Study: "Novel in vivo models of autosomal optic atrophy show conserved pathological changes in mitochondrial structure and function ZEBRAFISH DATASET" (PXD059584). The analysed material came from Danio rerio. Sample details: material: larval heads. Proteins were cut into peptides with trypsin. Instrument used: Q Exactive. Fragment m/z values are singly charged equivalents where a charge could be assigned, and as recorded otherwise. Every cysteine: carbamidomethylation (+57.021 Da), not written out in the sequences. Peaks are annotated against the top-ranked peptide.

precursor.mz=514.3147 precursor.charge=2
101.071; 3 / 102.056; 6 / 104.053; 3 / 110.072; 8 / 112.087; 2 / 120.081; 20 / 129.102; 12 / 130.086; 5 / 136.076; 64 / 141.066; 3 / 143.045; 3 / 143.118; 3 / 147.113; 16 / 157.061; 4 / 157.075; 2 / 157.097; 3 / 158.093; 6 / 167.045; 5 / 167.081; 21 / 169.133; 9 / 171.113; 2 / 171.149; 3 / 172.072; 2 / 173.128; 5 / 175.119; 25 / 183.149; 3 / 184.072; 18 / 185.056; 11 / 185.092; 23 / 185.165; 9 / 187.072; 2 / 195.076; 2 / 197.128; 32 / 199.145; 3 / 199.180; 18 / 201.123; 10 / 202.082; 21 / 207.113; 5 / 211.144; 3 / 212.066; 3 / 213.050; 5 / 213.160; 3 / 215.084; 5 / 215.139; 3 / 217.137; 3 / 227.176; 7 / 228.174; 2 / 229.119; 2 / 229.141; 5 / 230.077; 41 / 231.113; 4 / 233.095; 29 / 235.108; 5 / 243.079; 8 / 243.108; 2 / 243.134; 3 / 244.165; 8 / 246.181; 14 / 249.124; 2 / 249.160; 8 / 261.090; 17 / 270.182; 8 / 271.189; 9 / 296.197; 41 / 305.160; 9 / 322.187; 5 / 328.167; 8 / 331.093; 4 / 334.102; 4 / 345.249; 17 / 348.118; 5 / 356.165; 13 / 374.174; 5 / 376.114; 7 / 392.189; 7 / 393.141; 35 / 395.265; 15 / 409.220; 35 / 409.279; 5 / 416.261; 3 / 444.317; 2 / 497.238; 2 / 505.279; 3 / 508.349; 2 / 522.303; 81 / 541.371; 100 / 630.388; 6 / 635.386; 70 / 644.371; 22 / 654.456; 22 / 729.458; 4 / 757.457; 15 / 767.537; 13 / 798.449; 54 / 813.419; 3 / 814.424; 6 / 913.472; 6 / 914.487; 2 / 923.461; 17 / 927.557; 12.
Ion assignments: 147.113 (y1 +K) | 246.181 (y2 +V) | 345.249 (y3 +V) | 444.317 (y4 +V) | 541.371 (y5 +P) | 271.189 (y5^2+) | 654.456 (y6 +I) | 767.537 (y7 +I) | 261.090 (b2 +EM) | 374.174 (b3 +I) | 129.102 (y1-H2O) | 130.086 (y1-NH3) | 243.079 (b2-H2O) | 356.165 (b3-H2O) | 102.056 (a1) | 233.095 (a2) | 296.197 (internal-PVV) | 395.265 (internal-PVVV) | 409.279 (internal-IPVV) | 104.053 (immonium M)
Peptide candidates: {"EMIIPVVVK": "99%"}
Mods: none; Error: +0.1 ppm; Share of listed intensity explained: 28%; Bond coverage: 7 of 8; Species: Danio rerio; Observed mass: 1026.615 Da